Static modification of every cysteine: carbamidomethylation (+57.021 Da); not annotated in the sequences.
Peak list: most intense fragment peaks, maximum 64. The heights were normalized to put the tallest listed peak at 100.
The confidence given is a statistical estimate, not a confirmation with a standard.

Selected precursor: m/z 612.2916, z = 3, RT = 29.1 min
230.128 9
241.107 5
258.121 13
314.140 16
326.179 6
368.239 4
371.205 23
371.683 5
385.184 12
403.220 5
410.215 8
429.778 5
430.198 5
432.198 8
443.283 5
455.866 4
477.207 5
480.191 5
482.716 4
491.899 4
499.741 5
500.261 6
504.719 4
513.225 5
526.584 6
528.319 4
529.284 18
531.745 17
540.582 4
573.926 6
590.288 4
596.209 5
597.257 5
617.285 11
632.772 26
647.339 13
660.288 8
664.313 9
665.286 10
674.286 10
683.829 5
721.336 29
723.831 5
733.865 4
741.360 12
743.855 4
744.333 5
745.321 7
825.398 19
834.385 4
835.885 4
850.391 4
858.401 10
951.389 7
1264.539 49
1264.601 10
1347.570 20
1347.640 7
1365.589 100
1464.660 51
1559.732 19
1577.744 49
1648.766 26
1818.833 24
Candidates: {"WALVTSDGFHGAHAATGH": "confident"}
PTMs: none | Elemental formula: C82H115N25O24 | Calculated monoisotopic mass: 1833.8547 Da | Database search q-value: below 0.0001 | Protein match: Zn-dependent protease family protein (CCNA_00311, A0A0H3C495)
Peak identities:
1365.59  y14
1464.66  y15
1264.54  y13
1577.74  y16
721.34  y8
1648.77  y17
632.77  y13++
371.21  b3
1347.57  y14-H2O
1559.73  y16-H2O
531.75  y11++
314.14  y3
258.12  b2
385.18  y4
674.29  y14-H2O++
858.40  y9
664.31  y7
230.13  a2
526.58  y16+++
723.83  y15-H2O++

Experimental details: The sample originates from Caulobacter vibrioides NA1000. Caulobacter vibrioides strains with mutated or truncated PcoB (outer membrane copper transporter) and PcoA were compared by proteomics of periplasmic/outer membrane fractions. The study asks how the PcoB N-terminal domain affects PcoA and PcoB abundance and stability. Experimental condition: strain: NA1000; medium: PYE. The proteins had been digested by trypsin. The mass spectrometer was timsTOF Pro.